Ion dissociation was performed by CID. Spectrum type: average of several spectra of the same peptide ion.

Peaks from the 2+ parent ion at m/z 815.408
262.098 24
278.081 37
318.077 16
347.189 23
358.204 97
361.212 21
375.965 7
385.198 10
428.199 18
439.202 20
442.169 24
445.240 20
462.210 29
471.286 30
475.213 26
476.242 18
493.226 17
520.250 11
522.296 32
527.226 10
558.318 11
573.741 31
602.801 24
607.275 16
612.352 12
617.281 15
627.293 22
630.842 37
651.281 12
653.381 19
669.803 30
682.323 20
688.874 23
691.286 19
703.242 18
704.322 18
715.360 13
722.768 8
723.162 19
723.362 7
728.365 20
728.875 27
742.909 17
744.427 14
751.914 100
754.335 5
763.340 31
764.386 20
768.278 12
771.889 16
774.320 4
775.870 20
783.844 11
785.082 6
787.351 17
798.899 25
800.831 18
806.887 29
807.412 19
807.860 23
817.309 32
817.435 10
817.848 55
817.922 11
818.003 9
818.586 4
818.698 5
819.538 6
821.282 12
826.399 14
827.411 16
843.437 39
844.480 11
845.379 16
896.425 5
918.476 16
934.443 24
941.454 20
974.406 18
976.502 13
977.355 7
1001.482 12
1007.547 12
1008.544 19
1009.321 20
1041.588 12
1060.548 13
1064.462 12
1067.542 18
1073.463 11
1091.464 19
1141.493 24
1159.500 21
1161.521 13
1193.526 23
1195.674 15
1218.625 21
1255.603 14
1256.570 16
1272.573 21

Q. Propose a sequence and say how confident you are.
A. SSSLSTHSGEVSLPGGK
Match probability: 0.99

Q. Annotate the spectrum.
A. 262.098 b3, 358.204 y4, 385.198 y8-NH3^2, 462.210 b5, 471.286 y5, 558.318 y6, 682.323 b7-H2O, 728.365 y15^2, 728.875 y15^2+i, 771.889 y16^2, 787.351 b8, 806.887 p-NH3^2, 826.399 y9-NH3, 843.437 y9, 1067.542 y11, 1141.493 b12-H2O, 1159.500 b12, 1255.603 y13, 1272.573 b13

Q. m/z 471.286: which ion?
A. Ion: y5. m/z: 471.286. Corresponds to the last 5 residues (LPGGK), charge 1+.

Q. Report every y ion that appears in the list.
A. y4, y5, y6, y9, y11, y13, y15 and y16.

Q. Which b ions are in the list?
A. b3, b5, b8, b12 and b13.